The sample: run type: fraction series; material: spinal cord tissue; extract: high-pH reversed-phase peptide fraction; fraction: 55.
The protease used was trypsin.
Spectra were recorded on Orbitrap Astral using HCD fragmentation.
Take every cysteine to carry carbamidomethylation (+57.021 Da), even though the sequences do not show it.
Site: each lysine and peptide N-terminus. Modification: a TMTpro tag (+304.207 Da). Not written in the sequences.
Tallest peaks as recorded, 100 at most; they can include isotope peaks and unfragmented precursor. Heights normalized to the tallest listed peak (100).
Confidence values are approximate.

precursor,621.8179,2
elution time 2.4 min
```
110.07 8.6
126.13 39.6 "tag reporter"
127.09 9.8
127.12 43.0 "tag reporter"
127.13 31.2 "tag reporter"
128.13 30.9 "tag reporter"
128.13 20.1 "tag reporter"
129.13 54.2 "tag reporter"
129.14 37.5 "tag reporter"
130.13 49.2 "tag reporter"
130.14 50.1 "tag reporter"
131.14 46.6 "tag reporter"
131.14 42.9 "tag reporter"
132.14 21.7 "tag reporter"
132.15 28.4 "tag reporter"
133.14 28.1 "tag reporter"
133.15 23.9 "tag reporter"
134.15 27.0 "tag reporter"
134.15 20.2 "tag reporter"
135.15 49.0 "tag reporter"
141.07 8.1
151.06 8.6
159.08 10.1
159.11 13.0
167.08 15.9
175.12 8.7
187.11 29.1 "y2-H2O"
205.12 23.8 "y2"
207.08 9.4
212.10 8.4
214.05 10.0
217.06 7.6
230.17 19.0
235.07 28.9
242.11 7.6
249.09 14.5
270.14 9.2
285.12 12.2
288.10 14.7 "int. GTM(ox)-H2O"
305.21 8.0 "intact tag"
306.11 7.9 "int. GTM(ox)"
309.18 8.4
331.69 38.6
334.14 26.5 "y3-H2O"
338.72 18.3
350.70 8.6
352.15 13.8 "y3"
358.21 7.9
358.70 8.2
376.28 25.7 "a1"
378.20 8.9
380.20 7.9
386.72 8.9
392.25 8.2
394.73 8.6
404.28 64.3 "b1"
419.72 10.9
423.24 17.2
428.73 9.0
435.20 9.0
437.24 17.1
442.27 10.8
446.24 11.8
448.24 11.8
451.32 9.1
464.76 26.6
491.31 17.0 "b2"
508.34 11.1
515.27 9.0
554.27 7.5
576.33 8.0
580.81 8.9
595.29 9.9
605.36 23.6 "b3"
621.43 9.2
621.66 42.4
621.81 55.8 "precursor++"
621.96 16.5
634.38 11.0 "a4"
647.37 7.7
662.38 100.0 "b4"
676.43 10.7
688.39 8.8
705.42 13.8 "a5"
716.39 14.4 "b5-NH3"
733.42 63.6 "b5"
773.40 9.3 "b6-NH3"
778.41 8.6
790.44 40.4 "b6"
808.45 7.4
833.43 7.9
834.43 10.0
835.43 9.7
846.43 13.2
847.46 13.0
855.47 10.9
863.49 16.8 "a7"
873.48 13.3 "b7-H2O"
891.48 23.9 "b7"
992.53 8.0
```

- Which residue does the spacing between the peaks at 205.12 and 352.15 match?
  Peak-to-peak difference 147.03; matches methionine (M) with oxidation, residue mass 147.04.

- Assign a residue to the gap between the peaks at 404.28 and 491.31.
  gap=87.03; residue=serine (S); residue mass=87.03

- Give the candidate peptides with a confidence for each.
  * VSNGAGTM(ox)SV - high, 99%

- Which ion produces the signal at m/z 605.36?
  m/z 605.36: b3, the first 3 residues (VSN), charge 1+.

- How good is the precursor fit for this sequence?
  theoretical_mz=621.8196; error=-2.7 ppm.

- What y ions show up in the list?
  y2 and y3.

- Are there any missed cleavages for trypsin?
  There are none.